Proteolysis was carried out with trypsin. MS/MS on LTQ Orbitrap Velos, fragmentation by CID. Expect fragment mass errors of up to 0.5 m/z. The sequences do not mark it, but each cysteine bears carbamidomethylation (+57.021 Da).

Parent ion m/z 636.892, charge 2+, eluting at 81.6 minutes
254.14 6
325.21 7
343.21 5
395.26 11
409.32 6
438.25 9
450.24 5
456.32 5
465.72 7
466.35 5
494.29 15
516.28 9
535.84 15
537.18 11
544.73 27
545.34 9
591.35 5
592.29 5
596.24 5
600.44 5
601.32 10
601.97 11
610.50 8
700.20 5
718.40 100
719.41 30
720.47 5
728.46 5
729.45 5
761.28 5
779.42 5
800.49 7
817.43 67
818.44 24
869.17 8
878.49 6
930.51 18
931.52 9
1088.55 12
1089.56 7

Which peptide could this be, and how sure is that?
ALGTLVSHVTLR(+6.02)
Assignment confidence: 99%

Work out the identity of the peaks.
325.21 (b4-H2O), 343.21 (b4), 395.26 (y3), 409.32 (y7++), 438.25 (b5-H2O), 456.32 (b5), 465.72 (y8++), 494.29 (y4), 516.28 (y9++), 535.84 (y10-H2O++), 544.73 (y10++), 601.32 (y11++), 718.40 (y6), 719.41 (y6 M+1), 779.42 (b8), 800.49 (y7-NH3), 817.43 (y7), 818.44 (y7 M+1), 878.49 (b9), 930.51 (y8), 931.52 (y8 M+1), 1088.55 (y10), 1089.56 (y10 M+1)

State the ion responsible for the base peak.
For m/z 718.40, the assignment is y6: the last 6 residues (SHVTLR), charge 1+.

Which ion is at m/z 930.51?
The signal at m/z 930.51 corresponds to y8, namely the last 8 residues (LVSHVTLR), charge 1+.

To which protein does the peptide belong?
Stalled ribosome sensor GCN1 (GCN1, Q92616), residues 915 to 926.